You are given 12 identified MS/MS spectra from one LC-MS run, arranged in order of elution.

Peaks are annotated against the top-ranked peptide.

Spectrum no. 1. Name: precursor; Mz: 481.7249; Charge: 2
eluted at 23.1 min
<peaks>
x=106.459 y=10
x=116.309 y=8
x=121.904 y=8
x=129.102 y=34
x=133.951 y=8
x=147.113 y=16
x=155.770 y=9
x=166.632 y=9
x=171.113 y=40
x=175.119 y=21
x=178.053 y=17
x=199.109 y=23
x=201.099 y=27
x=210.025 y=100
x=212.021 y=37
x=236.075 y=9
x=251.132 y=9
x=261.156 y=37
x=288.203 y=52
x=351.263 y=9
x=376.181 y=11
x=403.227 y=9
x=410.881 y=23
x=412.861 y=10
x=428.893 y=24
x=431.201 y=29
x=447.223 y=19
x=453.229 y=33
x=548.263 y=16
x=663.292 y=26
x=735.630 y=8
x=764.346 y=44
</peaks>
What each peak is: y1 +K = 147.113, y2 +N = 261.156, y3 +D = 376.181, y4 +A = 447.223, y5 +T = 548.263, y6 +D = 663.292, y7 +T = 764.346, y8 2+ +P = 431.201, b2 +TP = 199.109, y1-H2O = 129.102, a2 = 171.113
Proposed peptide: TPTDTADNK - 0.99

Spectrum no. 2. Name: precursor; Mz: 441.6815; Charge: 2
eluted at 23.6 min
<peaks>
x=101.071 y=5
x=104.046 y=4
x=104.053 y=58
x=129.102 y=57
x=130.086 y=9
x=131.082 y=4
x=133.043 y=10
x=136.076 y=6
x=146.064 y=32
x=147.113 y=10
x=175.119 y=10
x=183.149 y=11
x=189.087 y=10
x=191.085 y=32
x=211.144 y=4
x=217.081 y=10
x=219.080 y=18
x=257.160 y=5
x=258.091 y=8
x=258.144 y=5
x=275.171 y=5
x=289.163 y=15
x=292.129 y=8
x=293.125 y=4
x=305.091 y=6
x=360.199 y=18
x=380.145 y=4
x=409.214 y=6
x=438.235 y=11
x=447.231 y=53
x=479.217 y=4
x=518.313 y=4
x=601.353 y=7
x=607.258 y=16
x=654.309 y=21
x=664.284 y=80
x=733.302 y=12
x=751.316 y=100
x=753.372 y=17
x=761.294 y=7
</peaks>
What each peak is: y1 +R = 175.119, y3 +GG = 289.163, y4 +A = 360.199, y5 +S = 447.231, y6 +C[Carbamidomethyl] = 607.258, y7 +G = 664.284, y8 +S = 751.316, b2 +MS = 219.080, y8-H2O = 733.302, b3-H2O = 258.091, a2 = 191.085, int. SGC[Carbamidomethyl] = 305.091, imm(M) = 104.053, imm(C(cam)) = 133.043
Proposed peptide: MSGC[Carbamidomethyl]SAGGR - 0.99

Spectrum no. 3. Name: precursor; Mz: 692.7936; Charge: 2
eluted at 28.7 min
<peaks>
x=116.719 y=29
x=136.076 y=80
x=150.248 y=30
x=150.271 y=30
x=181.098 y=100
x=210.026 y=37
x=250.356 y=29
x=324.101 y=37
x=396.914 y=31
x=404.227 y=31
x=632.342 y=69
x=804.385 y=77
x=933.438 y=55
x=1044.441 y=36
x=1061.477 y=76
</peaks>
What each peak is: y4 = 404.227, y6 +VE = 632.342, y8 +GD = 804.385, y9 +E = 933.438, y10 +Q = 1061.477, b2 +YC[Carbamidomethyl] = 324.101, y10-NH3 = 1044.441, imm(Y) = 136.076
Proposed peptide: YC[Carbamidomethyl]QEGDVEGATR - 0.90

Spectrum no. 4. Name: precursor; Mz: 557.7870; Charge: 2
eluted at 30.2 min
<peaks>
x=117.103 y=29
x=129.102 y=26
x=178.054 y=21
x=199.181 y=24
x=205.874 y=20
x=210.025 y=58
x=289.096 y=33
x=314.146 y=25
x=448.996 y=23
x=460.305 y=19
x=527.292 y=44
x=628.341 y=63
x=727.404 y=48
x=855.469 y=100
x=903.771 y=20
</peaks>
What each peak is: y5 = 527.292, y6 +T = 628.341, y7 +V = 727.404, y9 +GA = 855.469, int. C[Carbamidomethyl]GA = 289.096
Proposed peptide: VC[Carbamidomethyl]GAVTPPSAR - 0.90

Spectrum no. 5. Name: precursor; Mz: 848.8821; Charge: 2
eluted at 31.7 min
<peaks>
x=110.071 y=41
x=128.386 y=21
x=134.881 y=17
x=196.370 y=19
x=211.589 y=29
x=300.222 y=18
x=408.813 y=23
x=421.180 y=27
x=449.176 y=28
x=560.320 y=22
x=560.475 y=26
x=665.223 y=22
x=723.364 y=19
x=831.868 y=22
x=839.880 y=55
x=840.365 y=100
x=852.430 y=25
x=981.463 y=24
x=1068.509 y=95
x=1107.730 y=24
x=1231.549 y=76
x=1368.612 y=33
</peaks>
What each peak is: y5 = 560.320, y6 +Y = 723.364, y7 +E = 852.430, y8 +E = 981.463, y9 +S = 1068.509, y10 +Y = 1231.549, y11 +H = 1368.612, b4-NH3 = 449.176, p-H2O 2+ = 839.880, p-NH3 2+ = 840.365, imm(H) = 110.071
Proposed peptide: QAEHYSEEYSAINR - 0.99

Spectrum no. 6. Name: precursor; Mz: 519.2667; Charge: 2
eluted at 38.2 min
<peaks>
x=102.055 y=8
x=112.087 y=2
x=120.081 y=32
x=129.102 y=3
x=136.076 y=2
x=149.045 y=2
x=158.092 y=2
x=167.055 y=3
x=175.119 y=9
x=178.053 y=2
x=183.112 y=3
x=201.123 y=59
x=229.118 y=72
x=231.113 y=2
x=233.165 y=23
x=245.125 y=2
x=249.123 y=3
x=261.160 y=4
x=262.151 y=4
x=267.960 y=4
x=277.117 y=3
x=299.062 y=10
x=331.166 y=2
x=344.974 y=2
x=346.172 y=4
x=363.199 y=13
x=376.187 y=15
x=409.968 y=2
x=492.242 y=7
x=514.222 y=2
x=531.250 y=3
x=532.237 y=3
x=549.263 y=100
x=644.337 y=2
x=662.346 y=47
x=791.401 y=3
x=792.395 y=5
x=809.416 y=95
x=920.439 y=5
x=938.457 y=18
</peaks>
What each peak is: y1 +R = 175.119, y2 +S = 262.151, y3 +T = 363.199, y4 +E = 492.242, y5 +G = 549.263, y6 +I = 662.346, y7 +F = 809.416, y8 +E = 938.457, b2 +VE = 229.118, b3 +F = 376.187, y1-NH3 = 158.092, y2-NH3 = 245.125, y3-NH3 = 346.172, y5-H2O = 531.250, y5-NH3 = 532.237, y6-H2O = 644.337, y7-H2O = 791.401, y7-NH3 = 792.395, y8-H2O = 920.439, a2 = 201.123, int. FI-CO = 233.165, int. EF-CO = 249.123, int. FI = 261.160, int. EF = 277.117, imm(E) = 102.055, imm(R-NH3) = 112.087, imm(F) = 120.081
Proposed peptide: VEFIGETSR - 0.99

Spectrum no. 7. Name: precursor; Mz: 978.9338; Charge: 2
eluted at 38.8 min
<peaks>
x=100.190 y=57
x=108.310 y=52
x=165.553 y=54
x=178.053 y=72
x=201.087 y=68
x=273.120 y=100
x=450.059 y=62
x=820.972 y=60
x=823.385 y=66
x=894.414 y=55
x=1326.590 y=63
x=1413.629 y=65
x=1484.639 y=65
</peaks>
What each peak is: y7 = 823.385, y8 +A = 894.414, y12 = 1326.590, y13 +S = 1413.629, b2 +AE = 201.087, int. SGQ = 273.120
Proposed peptide: AESGQASGNNFASLEEAM[Oxidation]K - 0.90

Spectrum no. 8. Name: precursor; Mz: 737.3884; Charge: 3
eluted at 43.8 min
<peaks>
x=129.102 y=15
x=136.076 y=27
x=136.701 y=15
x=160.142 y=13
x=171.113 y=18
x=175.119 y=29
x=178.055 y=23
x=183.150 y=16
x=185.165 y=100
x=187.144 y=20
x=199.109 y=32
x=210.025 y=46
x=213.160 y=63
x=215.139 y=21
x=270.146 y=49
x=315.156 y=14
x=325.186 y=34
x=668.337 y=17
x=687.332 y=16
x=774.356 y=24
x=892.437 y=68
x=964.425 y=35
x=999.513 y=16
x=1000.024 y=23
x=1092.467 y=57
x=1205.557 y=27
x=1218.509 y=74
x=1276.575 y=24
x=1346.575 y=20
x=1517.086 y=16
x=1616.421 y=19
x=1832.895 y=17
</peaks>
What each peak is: y1 +R = 175.119, y6 = 774.356, y10 = 1218.509, y15 2+ = 892.437, b2 +VI = 213.160, a2 = 185.165, int. TP-CO = 171.113, int. LT-CO = 187.144, int. TP = 199.109, int. LT = 215.139, int. PIN = 325.186
Proposed peptide: VILTPINLKGEEEPNC[Carbamidomethyl]VER - 0.90

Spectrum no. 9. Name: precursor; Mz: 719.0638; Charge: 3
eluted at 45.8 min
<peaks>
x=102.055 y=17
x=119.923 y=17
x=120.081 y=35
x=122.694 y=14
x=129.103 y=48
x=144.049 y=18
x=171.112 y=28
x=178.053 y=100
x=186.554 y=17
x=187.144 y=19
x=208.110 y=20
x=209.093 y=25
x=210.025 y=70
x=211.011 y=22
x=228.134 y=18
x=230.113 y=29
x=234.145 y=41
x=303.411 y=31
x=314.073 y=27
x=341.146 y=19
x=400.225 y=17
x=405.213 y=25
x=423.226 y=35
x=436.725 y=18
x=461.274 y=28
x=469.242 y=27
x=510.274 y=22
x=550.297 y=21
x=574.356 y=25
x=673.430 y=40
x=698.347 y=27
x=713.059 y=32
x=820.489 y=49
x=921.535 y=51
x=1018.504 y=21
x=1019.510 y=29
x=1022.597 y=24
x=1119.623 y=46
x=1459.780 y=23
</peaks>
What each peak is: y2 +SK = 234.145, y4 +NL = 461.274, y5 +L = 574.356, y6 +V = 673.430, y7 +F = 820.489, y8 +T = 921.535, y9 +T = 1022.597, y10 +P = 1119.623, y13 +PNE = 1459.780, y1-H2O = 129.103, b2-H2O = 208.110, b2-NH3 = 209.093, b4-NH3 = 423.226, b5-H2O = 550.297, b9-NH3 = 1019.510, p-H2O 3+ = 713.059, int. LN = 228.134, int. TQ = 230.113, int. PNE = 341.146, int. KPNE = 469.242, imm(E) = 102.055, imm(F) = 120.081
Proposed peptide: QPLTQKPNEPTTFVLNLSK - 0.99

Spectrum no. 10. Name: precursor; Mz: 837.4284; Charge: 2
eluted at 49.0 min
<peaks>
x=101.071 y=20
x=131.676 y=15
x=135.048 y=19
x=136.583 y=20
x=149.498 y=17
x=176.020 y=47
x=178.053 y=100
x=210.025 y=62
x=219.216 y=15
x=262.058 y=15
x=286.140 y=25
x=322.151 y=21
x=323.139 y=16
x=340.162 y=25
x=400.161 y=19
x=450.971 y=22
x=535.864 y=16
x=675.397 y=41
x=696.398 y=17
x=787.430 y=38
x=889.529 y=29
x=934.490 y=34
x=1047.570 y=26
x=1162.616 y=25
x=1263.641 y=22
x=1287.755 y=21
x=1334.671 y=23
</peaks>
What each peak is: y8 = 787.430, y9 +F = 934.490, y10 +L = 1047.570, y11 +D = 1162.616, y12 +T = 1263.641, y13 +A = 1334.671, b3 +NPQ = 340.162, b3-H2O = 322.151, b3-NH3 = 323.139, imm(Q) = 101.071
Proposed peptide: NPQATDLFGQADAVVK - 0.90

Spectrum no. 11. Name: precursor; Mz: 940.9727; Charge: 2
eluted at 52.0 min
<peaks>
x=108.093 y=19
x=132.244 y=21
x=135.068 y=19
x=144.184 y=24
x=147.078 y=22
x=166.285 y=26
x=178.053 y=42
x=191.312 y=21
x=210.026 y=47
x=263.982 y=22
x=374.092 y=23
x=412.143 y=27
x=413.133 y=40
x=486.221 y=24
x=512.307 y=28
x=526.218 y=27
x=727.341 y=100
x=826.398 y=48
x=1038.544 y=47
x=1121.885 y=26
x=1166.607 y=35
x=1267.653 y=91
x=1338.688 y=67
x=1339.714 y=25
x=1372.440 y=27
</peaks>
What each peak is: y8 = 826.398, y10 +VL = 1038.544, y11 +Q = 1166.607, y12 +T = 1267.653, y13 +A = 1338.688, b4-H2O = 412.143
Proposed peptide: QADDLATQVLVSSGYASR - 0.90

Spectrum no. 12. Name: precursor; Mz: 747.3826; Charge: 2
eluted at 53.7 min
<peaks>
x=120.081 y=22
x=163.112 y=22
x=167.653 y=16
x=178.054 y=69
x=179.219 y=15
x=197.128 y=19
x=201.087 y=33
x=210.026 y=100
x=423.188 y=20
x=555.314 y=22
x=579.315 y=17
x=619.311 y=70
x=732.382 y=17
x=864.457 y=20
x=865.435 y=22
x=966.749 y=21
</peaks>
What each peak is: y3 +M[Oxidation]EK = 423.188, y5 +PV = 619.311, y6 +I = 732.382, b2 +EA = 201.087, y5-CH4SO = 555.314, imm(F) = 120.081
Proposed peptide: EALFDSVIPVM[Oxidation]EK - 0.90

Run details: Protein cleavage by trypsin. Data were collected with HCD fragmentation on Q Exactive.